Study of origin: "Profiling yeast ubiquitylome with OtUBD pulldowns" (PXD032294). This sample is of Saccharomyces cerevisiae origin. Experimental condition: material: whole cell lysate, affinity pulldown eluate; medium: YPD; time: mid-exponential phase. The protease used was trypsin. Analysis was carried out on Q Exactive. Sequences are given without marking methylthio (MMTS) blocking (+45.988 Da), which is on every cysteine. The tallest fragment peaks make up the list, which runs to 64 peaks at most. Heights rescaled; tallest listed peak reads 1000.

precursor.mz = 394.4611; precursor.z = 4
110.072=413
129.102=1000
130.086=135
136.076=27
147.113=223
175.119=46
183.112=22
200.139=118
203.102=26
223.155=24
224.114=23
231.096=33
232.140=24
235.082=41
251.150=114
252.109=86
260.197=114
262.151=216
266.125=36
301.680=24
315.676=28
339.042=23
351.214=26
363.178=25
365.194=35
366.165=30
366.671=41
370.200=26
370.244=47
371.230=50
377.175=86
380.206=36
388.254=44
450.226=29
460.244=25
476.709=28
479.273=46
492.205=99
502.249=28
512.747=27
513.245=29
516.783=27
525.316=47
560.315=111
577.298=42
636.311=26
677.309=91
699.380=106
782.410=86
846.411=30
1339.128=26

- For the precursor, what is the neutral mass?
  Applying (m/z − 1.00728) × 4 yields 1573.815 Da.

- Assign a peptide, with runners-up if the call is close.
  VKNHLHM(ox)SSHQLK
Posterior probability: 99%
Also possible: none close

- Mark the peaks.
  y(1)-H2O at 129.102; imm(H) at 110.072; y(1) at 147.113; y(1)-NH3 at 130.086; y(2) at 260.197; y(6) at 699.380; y(7)-CH4SO at 782.410; y(3)-NH3 at 371.230; y(4) at 525.316; y(3)-H2O at 370.244; b(4) at 479.273; y(3) at 388.254; KNH internal at 380.206; NHL internal at 365.194; y(7) at 846.411; NHLH internal at 502.249

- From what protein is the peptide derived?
  Protein ECM21 (ECM21, P38167), residues 534 to 546.

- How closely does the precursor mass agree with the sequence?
  Theoretical m/z 394.4610; mass error +0.4 ppm.

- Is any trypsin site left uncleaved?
  Yes; the enzyme missed 1, after K2.